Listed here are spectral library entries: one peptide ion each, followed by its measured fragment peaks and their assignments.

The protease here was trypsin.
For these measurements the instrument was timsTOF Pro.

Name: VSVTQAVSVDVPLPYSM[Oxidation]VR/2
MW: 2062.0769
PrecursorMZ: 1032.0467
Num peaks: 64
301.155 5
303.201 3
380.189 4
387.222 3 b4
416.209 3
421.222 6 y3
438.309 3
467.261 3
487.250 3
497.268 3 b5-H2O
508.263 5 y4
515.283 5 b5
543.314 3
568.303 8 b6-H2O
586.319 24 b6
637.333 4 y11-H2O^2
656.593 4
660.256 3
667.374 17 b7-H2O
668.359 4 b7-NH3
672.307 3
673.345 5
685.380 17 b7
685.397 15
745.378 4
753.501 3
754.406 15 b8-H2O
756.421 6
768.369 21 y6
772.422 18 b8
829.921 4 y15-H2O^2
835.470 4
853.476 22 b9-H2O
854.461 7 b9-NH3
871.484 3 b9
872.495 7
889.466 4 y16^2
896.994 5
897.507 3
899.482 4
920.937 3
938.981 4 y17^2
974.555 3
978.507 67 y8
978.539 3
980.497 4
986.510 12 b10
1033.959 3
1067.565 5 b11-H2O
1077.578 4 y9
1085.581 20 b11
1086.571 3
1087.575 5
1192.605 12 y10
1193.611 18
1198.574 3
1212.623 3
1291.677 7 y11
1296.736 3
1378.689 7 y12
2045.070 12
2061.940 22
2063.076 100 prec
2065.992 33
Probability: 0.99